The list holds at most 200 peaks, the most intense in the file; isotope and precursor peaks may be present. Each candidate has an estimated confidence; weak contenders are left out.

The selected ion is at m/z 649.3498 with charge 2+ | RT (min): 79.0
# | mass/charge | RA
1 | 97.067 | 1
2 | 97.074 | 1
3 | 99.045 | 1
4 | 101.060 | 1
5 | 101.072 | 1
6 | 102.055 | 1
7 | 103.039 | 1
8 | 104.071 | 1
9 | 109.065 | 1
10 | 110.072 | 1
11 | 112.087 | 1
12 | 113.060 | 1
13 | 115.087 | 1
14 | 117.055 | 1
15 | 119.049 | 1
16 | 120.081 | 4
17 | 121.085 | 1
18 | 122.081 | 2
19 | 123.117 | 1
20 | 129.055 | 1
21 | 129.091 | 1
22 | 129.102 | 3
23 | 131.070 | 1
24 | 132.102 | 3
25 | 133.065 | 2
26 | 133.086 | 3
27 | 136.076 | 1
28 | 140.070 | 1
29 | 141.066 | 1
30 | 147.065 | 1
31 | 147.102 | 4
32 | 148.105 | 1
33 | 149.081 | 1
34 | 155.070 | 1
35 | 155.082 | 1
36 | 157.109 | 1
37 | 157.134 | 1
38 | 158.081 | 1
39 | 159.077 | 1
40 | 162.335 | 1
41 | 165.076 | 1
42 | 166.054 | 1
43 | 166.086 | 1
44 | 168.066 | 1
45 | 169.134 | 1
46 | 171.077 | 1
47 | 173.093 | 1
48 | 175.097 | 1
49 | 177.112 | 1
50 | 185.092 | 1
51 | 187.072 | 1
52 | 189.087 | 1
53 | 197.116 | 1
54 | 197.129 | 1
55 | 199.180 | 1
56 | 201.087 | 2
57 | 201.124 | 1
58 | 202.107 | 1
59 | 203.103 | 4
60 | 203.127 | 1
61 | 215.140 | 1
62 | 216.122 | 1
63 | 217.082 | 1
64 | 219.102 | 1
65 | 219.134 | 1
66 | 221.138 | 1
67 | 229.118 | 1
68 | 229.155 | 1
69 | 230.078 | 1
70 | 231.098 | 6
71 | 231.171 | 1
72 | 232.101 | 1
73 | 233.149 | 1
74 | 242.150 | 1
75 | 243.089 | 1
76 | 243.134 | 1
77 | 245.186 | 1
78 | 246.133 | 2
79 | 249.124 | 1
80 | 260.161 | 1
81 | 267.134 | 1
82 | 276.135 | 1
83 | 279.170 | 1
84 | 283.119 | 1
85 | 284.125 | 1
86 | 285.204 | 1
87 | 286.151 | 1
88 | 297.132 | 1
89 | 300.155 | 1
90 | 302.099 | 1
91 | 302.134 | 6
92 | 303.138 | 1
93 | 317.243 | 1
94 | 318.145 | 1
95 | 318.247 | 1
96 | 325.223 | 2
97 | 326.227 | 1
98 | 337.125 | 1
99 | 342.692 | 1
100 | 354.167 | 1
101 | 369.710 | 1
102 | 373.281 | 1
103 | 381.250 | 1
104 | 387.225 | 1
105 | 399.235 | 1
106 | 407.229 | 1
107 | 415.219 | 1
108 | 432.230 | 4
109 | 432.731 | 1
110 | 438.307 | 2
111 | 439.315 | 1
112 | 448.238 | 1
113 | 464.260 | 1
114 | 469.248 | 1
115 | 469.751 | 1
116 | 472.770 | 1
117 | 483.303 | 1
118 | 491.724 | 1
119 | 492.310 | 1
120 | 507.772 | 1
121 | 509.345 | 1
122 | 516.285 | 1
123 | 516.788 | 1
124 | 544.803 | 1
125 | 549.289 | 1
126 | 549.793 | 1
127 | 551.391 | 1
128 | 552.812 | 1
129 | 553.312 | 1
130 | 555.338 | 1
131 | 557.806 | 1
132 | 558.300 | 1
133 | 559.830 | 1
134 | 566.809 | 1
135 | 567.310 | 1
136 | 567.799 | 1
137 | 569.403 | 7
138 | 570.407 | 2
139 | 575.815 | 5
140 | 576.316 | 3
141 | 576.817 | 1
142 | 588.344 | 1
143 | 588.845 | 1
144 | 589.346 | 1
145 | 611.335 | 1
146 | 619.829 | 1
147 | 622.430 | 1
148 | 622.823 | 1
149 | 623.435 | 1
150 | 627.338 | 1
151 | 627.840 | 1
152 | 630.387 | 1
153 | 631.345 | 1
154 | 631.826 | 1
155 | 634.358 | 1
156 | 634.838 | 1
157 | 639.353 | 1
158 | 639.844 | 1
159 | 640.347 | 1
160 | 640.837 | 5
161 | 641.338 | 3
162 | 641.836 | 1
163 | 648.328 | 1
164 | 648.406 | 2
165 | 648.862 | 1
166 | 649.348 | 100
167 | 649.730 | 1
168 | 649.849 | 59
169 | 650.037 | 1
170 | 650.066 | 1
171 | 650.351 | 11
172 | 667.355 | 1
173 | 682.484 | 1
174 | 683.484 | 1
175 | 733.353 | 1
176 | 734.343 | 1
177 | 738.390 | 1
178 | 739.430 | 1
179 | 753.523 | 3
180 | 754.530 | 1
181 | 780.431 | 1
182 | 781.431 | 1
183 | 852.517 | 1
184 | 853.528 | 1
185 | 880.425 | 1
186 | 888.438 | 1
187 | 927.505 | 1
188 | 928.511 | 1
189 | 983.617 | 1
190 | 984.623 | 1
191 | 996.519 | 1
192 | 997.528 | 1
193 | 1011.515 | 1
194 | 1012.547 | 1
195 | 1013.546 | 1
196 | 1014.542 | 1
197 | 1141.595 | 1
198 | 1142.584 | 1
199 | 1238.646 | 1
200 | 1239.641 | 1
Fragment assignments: 166.086 -> y1 | 267.134 -> y2 | 354.167 -> y3 | 1012.547 -> y8 | 1141.595 -> y9 | 286.151 -> b2 | 399.235 -> b3 | 555.338 -> b4 | 342.692 -> b5 2+ | 472.770 -> b7 2+ | 516.285 -> b8 2+ | 566.809 -> b9 2+ | 249.124 -> y2-H2O | 667.355 -> b5-NH3 | 780.431 -> b6-NH3 | 927.505 -> b7-NH3 | 464.260 -> b7-NH3 2+ | 1014.542 -> b8-NH3 | 507.772 -> b8-NH3 2+ | 557.806 -> b9-H2O 2+ | 558.300 -> b9-NH3 2+ | 640.347 -> precursor-H2O 2+ | 640.837 -> precursor-NH3 2+ | 649.348 -> precursor 2+ | 102.055 -> imm. E | 112.087 -> imm. R-NH3 | 120.081 -> imm. F | 121.085 -> imm. F 13C | 516.788 -> b8 2+ 13C | 567.310 -> b9 2+ 13C | 641.338 -> precursor-NH3 2+ 13C | 641.836 -> precursor-NH3 2+ 13C2 | 649.849 -> precursor 2+ 13C | 650.351 -> precursor 2+ 13C2 | 781.431 -> b6-NH3 13C | 928.511 -> b7-NH3 13C | 1013.546 -> y8 13C
Suggested sequence: REIRELFSTF
Match confidence: secure, 99%
Lower-ranked matches: n/a
Formula: C59H92N16O17; Precursor mass error: +1.9 ppm; Explained intensity: 59%; Protein match: Probable RNA-binding protein 19 (RBM19, Q9Y4C8); Residues: 846-855; Taxon: Homo sapiens; Measured neutral mass: 1296.685 Da; Stretches of unproven order: L6-F7

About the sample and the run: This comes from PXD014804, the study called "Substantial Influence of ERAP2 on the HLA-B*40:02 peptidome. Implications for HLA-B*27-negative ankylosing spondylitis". Sample origin: Homo sapiens. Conditions of this sample: strain: HMy2.C1R transfected with HLA-B*40:02; material: B lymphoblastoid cells; extract: HLA class I-bound peptides (W6/32 immunoaffinity, acid elution). A protease was not used on the sample before the peptides were measured. These are HCD spectra acquired on Q Exactive.